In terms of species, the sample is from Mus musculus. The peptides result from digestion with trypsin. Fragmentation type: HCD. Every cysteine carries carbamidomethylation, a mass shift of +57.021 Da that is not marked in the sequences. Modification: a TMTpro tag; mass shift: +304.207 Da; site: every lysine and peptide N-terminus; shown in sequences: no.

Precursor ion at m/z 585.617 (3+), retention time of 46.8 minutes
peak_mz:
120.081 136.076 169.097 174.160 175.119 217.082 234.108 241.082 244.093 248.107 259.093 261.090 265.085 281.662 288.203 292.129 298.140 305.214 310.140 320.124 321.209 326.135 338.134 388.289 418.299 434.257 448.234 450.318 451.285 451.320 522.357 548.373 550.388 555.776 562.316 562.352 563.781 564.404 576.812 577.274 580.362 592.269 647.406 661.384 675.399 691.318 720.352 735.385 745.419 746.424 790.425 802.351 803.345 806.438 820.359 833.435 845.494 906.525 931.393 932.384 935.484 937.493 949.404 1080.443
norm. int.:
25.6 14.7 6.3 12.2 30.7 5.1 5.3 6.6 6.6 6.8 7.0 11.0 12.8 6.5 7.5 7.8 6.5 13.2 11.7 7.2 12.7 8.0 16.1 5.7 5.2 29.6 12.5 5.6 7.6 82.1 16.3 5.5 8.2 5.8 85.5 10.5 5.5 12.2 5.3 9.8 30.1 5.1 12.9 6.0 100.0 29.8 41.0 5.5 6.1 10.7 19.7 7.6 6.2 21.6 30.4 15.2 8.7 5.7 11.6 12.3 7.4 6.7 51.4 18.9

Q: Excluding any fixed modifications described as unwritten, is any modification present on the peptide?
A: No modifications to list.

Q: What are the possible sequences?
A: EQLMEENECLR
Confidence in the match: 0.99

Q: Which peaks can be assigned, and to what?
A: y1 at 175.119 | int. EE-H2O at 241.082 | int. EN at 244.093 | int. EE at 259.093 | int. ME at 261.090 | y2 at 288.203 | tag ion at 305.214 | b1 at 434.257 | y3 at 448.234 | b2 at 562.316 | y4 at 577.274 | a3 at 647.406 | b3 at 675.399 | y5 at 691.318 | y6-H2O at 802.351 | b4 at 806.438 | y6 at 820.359 | y7-H2O at 931.393 | y7-NH3 at 932.384 | b5 at 935.484 | y7 at 949.404 | y8 at 1080.443

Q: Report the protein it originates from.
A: Bridge-like lipid transfer protein family member 3B (Bltp3b, A2RSJ4), residues 1418 to 1428.